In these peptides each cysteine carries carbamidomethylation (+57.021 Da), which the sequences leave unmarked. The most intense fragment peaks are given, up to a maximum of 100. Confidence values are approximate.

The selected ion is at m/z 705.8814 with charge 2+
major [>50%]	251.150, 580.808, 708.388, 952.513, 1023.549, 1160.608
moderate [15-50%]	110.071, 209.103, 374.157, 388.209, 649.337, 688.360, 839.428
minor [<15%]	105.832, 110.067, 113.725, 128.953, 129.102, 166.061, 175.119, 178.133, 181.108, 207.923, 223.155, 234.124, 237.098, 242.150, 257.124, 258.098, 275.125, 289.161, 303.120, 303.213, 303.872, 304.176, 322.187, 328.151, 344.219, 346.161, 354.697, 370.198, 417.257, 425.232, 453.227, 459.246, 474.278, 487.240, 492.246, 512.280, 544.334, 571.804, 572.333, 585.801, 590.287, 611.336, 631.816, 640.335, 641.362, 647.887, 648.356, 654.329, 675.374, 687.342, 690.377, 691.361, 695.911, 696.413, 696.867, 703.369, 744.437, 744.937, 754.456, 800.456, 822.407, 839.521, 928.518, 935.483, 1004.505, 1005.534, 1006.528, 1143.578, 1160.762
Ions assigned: 175.119 = y1 +R, 289.161 = y3 +GG, 417.257 = y4 +K, 474.278 = y5 +G, 611.336 = y6 +H, 708.388 = y7 +P, 354.697 = y7^2+, 839.428 = y8 +M, 952.513 = y9 +L, 1023.549 = y10 +A, 512.280 = y10^2+, 1160.608 = y11 +H, 580.808 = y11^2+, 649.337 = y12^2+ +H, 251.150 = b2 +LH, 388.209 = b3 +H, 459.246 = b4 +A, 572.333 = b5 +L, 703.369 = b6 +M, 691.361 = y7-NH3, 822.407 = y8-NH3, 935.483 = y9-NH3, 1006.528 = y10-NH3, 1143.578 = y11-NH3, 370.198 = b3-H2O, 223.155 = a2, 544.334 = a5, 675.374 = a6, 181.108 = int HA-CO, 209.103 = int HA, 275.125 = int HH, 322.187 = int HAL, 346.161 = int HHA, 453.227 = int HALM, 110.071 = imm. H
Plausible peptides:
#1 LHHALMPHGKGGR | confident
Mods: none
Calculated monoisotopic mass: 1409.7463 Da
Precursor error: +1.4 ppm
Intensity explained: 81%
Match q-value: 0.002
Protein's organism: Homo sapiens
Measured neutral mass: 1409.748 Da
Termini: one end was not made by the enzyme
Stretches of unproven order: none

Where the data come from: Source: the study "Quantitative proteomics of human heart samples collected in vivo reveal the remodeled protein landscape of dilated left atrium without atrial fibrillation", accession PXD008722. The sample was prepared from Homo sapiens. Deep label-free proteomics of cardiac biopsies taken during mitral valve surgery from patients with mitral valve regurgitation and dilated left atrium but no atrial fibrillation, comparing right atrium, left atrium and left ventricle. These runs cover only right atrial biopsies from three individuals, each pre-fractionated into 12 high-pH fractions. The sample: material: right atrium biopsy; clinical group: mitral valve regurgitation; fraction: 5. Protease: trypsin. Data were collected with HCD fragmentation on Q Exactive.